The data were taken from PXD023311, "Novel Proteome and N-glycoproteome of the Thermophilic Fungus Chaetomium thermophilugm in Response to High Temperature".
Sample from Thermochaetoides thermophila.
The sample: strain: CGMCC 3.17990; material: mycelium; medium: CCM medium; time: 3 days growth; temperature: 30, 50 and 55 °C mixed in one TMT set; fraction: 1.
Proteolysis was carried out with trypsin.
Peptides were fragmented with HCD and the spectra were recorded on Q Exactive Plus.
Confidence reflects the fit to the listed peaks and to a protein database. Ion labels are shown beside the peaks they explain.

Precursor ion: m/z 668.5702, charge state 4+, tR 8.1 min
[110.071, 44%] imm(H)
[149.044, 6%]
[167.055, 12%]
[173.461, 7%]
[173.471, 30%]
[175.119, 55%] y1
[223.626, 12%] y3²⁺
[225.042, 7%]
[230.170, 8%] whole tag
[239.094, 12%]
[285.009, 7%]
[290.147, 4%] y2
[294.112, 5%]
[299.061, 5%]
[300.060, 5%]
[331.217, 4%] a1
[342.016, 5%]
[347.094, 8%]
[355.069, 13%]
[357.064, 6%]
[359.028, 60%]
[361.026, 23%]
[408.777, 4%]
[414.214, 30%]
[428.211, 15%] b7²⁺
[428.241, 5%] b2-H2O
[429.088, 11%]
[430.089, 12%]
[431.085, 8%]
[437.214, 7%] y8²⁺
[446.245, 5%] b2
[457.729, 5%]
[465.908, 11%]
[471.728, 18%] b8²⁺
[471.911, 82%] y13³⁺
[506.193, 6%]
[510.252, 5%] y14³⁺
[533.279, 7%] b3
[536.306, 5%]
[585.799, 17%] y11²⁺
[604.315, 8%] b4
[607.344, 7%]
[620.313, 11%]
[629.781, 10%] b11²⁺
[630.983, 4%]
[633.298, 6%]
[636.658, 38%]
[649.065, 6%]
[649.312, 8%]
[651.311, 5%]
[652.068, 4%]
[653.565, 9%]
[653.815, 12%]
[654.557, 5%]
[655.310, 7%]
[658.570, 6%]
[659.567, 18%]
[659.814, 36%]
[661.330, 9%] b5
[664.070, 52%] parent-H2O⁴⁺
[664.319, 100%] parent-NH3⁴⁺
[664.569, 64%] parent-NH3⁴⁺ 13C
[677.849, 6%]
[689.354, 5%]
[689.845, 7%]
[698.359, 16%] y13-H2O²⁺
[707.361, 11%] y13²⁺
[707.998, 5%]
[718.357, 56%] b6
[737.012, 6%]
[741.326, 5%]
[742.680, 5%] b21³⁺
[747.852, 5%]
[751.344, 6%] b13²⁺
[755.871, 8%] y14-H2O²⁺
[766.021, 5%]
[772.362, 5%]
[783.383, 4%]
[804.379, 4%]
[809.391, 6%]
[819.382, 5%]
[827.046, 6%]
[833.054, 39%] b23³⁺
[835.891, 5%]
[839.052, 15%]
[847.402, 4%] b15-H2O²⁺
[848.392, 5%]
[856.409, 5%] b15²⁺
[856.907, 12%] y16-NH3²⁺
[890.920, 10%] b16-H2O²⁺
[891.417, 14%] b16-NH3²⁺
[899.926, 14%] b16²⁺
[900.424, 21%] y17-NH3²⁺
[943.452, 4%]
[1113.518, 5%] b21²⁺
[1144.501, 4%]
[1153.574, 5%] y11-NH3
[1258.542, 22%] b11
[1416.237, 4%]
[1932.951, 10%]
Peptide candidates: {"[+229.1629]-ESSAGGHSSNN[+0.9840]SRPISPSAGDRDR": 0.60, "[+229.1629]-ESSAGGHSSN[+0.9840]NSRPISPSAGDRDR": 0.35}
Too few site-determining ions to place the modification firmly.
Source protein: Putative GTP binding protein (CTHT_0001700, G0RZ49)
Species: Chaetomium thermophilum
Measured neutral mass: 2670.252 Da